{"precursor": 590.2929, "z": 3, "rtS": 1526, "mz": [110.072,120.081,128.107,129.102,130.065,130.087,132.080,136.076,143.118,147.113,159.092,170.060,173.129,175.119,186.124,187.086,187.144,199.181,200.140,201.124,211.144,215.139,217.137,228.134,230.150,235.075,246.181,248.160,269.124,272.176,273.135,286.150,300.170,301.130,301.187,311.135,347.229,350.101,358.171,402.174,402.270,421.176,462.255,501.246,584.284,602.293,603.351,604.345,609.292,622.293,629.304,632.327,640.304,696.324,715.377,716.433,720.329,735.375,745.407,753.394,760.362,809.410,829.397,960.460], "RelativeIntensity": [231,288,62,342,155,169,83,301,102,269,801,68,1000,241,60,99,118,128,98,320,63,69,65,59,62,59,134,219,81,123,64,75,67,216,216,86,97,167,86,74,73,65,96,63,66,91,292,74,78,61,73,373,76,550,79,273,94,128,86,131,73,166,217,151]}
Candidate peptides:
1. SIYHTLNMLSM[+15.9949]DVTK	99%
Mods: oxidation on M11
Molecular formula: C76H125N19O25S2
Calculated monoisotopic mass: 1767.8535 Da
Precursor mass error: +1.9 ppm
Share of listed intensity explained: 47%
Backbone bonds with an ion: 11 of 14
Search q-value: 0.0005
Neutral mass: 1767.857 Da
Order not shown by the fragments: S1-I2, Y3-H4, N7-M8
Assigned peaks: a2 = 173.129, y6 = 696.324, y6-64 = 632.327, y1-18 = 129.102, b2 = 201.124, imm Y = 136.076, y1 = 147.113, imm H = 110.072, y2 = 248.160, y1-17 = 130.087, int(SM[+15.9949]D) = 350.101, y7 = 809.410, b8 = 960.460, y3 = 347.229, y4 = 462.255, b5 = 602.293, y7-64 = 745.407, b6 = 715.377, y5 = 609.292, b4 = 501.246, y2-18 = 230.150

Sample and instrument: The digesting enzyme was trypsin. Tandem mass spectra were obtained on Q Exactive.